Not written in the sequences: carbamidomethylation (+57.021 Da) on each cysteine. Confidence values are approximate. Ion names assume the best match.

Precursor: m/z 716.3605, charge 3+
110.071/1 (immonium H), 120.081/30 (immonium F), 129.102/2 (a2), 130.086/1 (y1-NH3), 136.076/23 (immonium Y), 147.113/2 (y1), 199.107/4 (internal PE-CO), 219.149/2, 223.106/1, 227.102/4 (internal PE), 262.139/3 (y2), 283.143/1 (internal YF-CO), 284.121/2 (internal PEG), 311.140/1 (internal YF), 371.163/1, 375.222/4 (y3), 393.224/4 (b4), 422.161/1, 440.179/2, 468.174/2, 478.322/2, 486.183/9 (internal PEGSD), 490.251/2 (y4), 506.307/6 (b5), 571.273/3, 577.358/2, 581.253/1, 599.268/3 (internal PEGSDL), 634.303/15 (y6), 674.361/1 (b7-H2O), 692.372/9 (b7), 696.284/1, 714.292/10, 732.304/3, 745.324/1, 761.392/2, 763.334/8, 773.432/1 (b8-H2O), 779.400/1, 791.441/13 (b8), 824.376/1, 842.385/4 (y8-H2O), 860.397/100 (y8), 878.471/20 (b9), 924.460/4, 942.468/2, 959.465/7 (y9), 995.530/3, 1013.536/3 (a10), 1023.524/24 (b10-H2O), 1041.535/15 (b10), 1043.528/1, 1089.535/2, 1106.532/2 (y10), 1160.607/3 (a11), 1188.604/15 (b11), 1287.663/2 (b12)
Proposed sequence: VGVHIADVSYFVPEGSDLDK (prob. 99%)
Modifications: none
Calculated monoisotopic mass: 2146.0582 Da
Intensity explained: 86%
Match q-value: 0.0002

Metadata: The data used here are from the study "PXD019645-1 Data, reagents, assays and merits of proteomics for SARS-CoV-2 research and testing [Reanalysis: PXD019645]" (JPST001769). The proteins were cleaved with trypsin. The instrument in this experiment was Orbitrap Fusion Lumos.